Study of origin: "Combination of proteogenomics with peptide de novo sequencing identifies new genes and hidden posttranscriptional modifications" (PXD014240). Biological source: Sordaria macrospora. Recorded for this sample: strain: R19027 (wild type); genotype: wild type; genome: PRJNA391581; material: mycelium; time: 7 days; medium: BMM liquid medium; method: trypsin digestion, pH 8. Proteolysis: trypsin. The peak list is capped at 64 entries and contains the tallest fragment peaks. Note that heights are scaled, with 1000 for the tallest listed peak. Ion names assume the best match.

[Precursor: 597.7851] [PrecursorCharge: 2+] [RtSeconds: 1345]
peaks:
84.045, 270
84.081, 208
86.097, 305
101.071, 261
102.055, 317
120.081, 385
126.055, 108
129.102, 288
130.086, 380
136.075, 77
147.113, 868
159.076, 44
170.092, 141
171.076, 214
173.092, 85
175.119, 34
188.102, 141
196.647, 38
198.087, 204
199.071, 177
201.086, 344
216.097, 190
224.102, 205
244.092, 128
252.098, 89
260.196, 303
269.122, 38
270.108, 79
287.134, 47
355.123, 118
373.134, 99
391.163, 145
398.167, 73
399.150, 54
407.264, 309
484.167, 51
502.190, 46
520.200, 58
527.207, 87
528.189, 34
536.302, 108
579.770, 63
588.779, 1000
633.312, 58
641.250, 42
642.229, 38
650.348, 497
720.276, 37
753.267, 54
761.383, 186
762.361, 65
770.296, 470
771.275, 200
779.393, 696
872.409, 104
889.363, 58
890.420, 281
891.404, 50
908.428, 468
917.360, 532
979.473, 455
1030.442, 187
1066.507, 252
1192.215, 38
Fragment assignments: 84.045: immonium E-H2O, 84.081: immonium K-NH3, 86.097: immonium L/I, 101.071: a1, 102.055: immonium E, 120.081: immonium F, 129.102: y1-H2O, 130.086: y1-NH3, 147.113: y1, 159.076: int. SA, 173.092: int. AE-CO, 188.102: a2, 198.087: b2-H2O, 199.071: b2-NH3, 201.086: int. AE, 216.097: b2, 244.092: int. EN, 260.196: y2, 269.122: b3-H2O, 270.108: b3-NH3, 287.134: b3, 355.123: int. EEN-H2O, 373.134: int. EEN, 398.167: b4-H2O, 399.150: b4-NH3, 407.264: y3, 520.200: int. ENEF, 527.207: b5-H2O, 528.189: b5-NH3, 536.302: y4, 588.779: p-H2O 2+, 641.250: b6-H2O, 642.229: b6-NH3, 650.348: y5, 761.383: y6-H2O, 762.361: y6-NH3, 770.296: b7-H2O, 771.275: b7-NH3, 779.393: y6, 890.420: y7-H2O, 891.404: y7-NH3, 908.428: y7, 917.360: b8-H2O, 979.473: y8, 1030.442: b9-H2O, 1066.507: y9
Peptide: QSAEENEFIK [confident]
Calculated mass: 1193.5564 Da